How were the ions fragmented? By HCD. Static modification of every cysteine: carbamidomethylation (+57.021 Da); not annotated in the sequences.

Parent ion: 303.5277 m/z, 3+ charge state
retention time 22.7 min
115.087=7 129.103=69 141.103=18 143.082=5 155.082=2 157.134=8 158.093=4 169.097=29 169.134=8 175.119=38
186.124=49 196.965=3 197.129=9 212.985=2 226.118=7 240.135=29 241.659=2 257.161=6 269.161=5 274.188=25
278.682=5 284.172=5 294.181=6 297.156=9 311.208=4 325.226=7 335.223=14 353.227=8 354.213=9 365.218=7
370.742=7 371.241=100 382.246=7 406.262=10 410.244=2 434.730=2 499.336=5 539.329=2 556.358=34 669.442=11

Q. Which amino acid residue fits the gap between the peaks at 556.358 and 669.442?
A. Here the gap is 113.084, a match for leucine or isoleucine (L/I) with its residue mass of 113.084.

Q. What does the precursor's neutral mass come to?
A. From (m/z − 1.00728) × 3 we get 907.561 Da.

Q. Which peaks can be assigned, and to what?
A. int(AA-CO) at 115.09, a2 at 141.10, int(AA) at 143.08, y1-NH3 at 158.09, b2 at 169.10, int(PV-CO) at 169.13, y1 at 175.12, y3 2+ at 186.12, int(PV) at 197.13, b3 at 240.14, y4-NH3 2+ at 241.66, y2-NH3 at 257.16, y2 at 274.19, y5 2+ at 278.68, int(KPV) at 325.23, y6 2+ at 335.22, y3-H2O at 353.23, y3-NH3 at 354.21, y7 2+ at 370.74, y3 at 371.24, a5 at 382.25, y8 2+ at 406.26, b5 at 410.24, y4 at 499.34, y5-NH3 at 539.33, y5 at 556.36, y6 at 669.44

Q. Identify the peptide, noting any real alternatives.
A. PAALGKPVR
Posterior probability: 99%

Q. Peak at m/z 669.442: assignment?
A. Peak at m/z 669.442, assigned y6: the last 6 residues (LGKPVR), charge 1+.

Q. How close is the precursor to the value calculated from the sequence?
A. The calculated m/z comes out at 303.5274, for an error of +1.0 ppm.

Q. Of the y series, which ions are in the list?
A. y1, y2, y3, y4, y5, y6, y7 and y8.